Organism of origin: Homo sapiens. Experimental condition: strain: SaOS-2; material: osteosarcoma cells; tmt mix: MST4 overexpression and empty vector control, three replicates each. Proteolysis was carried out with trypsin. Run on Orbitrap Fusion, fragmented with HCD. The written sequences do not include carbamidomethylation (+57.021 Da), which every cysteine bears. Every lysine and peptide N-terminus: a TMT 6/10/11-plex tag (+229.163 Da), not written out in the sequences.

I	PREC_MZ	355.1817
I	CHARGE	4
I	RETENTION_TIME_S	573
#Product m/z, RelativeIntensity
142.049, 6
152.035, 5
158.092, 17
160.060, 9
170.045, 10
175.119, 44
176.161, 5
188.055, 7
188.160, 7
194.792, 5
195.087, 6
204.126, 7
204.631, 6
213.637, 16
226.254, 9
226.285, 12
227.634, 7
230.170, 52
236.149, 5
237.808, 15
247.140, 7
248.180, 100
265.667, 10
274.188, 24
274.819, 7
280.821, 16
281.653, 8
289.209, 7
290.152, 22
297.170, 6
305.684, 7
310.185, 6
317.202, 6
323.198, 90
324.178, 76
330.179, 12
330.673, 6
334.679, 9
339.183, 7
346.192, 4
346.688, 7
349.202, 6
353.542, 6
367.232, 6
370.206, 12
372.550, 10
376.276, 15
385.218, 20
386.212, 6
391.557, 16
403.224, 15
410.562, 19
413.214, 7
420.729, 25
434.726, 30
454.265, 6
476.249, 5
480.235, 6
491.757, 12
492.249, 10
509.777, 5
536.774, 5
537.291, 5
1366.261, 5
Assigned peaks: [(158.092, "y1-NH3"), (175.119, "y1"), (204.126, "b3+++"), (227.634, "b2++"), (230.170, "tag ion"), (247.140, "b4+++"), (274.188, "y2"), (289.209, "a1"), (290.152, "b5+++"), (297.170, "b3-NH3++"), (305.684, "b3++"), (317.202, "b1"), (339.183, "p-CH4SO++++"), (370.206, "b4++"), (385.218, "y3-H2O"), (403.224, "y3"), (434.726, "b5++"), (454.265, "b2")]
Top hit: SHREEM(ox)EVR, probability 99%
Theoretical neutral mass: 1416.6983 Da
Mass error: -0.4 ppm
Bonds covered: 8 of 8
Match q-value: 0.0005
Source protein: Core-binding factor subunit beta (CBFB, Q13951)
Position in protein: 159-167
Observed mass: 1416.698 Da
Order not fixed by the main ion series: none